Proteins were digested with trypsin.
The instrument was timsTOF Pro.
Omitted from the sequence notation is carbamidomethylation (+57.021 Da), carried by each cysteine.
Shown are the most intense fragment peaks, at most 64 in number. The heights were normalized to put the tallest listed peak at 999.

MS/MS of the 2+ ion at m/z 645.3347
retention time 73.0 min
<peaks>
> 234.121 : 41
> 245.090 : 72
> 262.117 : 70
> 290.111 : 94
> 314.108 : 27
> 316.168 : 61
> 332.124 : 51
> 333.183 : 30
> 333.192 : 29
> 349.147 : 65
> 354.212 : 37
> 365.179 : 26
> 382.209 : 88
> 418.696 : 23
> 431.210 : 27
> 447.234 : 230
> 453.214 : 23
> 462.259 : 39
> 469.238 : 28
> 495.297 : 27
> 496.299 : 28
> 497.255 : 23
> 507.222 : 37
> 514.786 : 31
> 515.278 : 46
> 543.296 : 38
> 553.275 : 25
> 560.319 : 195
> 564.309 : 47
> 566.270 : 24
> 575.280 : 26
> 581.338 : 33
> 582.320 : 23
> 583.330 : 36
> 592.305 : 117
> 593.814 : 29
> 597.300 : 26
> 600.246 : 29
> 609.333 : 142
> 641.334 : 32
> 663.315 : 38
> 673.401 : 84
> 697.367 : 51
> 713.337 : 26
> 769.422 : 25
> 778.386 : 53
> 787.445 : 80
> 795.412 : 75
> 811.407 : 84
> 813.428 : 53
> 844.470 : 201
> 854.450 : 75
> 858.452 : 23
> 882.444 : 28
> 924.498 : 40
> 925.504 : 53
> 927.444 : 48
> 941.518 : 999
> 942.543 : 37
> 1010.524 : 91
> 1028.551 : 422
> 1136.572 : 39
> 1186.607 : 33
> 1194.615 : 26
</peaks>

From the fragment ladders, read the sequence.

The precursor has m/z 645.3347 and charge 2+, which gives a neutral mass of 1288.655 Da.

y series, read from the C-terminus, starting from water plus a proton (19.018):
y2 333.192: +314.174 = possibly K + W
y3 447.234: +114.042 = N
y4 560.319: +113.085 = L/I
y5 673.401: +113.082 = L/I
y6 787.445: +114.044 = N
y7 844.470: +57.025 = G
y8 941.518: +97.048 = P
y9 1028.551: +87.033 = S
Last y -> MH+ (whole peptide): 261.11 = possibly F + N

Reading the b ions from the N-terminus, with a proton (1.007) as the start:
b2 262.117: +261.110 = possibly F + N
b3 349.147: +87.030 = S

Combined: [261.110]SPGNLLN[314.174]. These steps give only the mass of each gap. Read L as L or I.

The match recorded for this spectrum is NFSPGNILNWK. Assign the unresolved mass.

- NF: calculated 261.111, observed 261.110
- WK: calculated 314.174, observed 314.174
Calculated mass 1288.656 Da; observed 1288.655 Da.

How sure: 0.99
Ions assigned: {"234.121": "a2+", "245.090": "b2-NH3+", "262.117": "b2+", "316.168": "y2-NH3+", "332.124": "b3-NH3+", "333.192": "y2+", "349.147": "b3+", "382.209": "internal-PGNI", "447.234": "y3+", "514.786": "y9++", "543.296": "y4-NH3+", "560.319": "y4+", "600.246": "b6-NH3+", "609.333": "internal-PGNILN", "673.401": "y5+", "787.445": "y6+", "844.470": "y7+", "924.498": "y8-NH3+", "941.518": "y8+", "1028.551": "y9+"}